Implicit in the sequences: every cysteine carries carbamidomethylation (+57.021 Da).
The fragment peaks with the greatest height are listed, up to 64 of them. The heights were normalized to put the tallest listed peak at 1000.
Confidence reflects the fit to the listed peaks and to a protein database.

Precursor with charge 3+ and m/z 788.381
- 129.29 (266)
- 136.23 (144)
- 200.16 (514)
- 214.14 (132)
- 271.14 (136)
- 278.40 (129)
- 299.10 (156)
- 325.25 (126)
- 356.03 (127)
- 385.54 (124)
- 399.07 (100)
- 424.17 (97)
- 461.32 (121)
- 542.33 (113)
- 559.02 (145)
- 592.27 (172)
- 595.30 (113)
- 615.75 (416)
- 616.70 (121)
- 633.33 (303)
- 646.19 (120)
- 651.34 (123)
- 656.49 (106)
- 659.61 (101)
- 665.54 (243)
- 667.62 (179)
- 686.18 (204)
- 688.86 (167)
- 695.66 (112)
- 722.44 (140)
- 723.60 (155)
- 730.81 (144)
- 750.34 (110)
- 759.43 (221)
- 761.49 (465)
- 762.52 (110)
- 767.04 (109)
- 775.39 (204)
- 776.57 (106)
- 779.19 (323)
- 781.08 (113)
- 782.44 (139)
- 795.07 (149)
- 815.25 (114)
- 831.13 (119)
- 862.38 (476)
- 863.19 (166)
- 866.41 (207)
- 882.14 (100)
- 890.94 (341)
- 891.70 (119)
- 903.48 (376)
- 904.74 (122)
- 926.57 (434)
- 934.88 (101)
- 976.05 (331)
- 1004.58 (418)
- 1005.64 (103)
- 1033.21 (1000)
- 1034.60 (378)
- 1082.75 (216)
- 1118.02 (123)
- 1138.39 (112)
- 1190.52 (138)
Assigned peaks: 633.33 y6, 775.39 y8, 903.48 y10, 1034.60 y11, 1190.52 y13, 862.38 y18²⁺, 890.94 y19²⁺, 926.57 y20²⁺, 976.05 y21²⁺, 651.34 y21³⁺, 1004.58 y22²⁺, 1033.21 y23²⁺, 1082.75 y24²⁺, 1118.02 y25²⁺, 200.16 b3, 299.10 b4, 615.75 b15²⁺, 665.54 b16²⁺, 795.07 b19²⁺, 214.14 y2-H2O, 656.49 b16-H2O²⁺, 750.34 b18-H2O²⁺, 759.43 b18²⁺ or b10-H2O, 782.44 prec-H2O³⁺, 776.57 y8 isotope
Best hit: GAAVGGVAGHMAGHGVMGAAAGCALGR - about even, 50%; else GAAVGGVAGHMAGHGVMGAAAGCAIGR - about even, 50%
Leucine and isoleucine cannot be told apart here.
Measured neutral mass: 2362.121 Da

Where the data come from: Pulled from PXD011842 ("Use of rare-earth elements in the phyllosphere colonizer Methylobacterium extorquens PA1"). The analysed material came from Methylorubrum extorquens PA1. Recorded for this sample: strain: PA1; material: bacterial cells; setting: in planta (Arabidopsis thaliana phyllosphere). Enzyme used for proteolysis: trypsin. Instrument and fragmentation method: Orbitrap Fusion, HCD. Expect fragment mass errors of up to 0.5 m/z.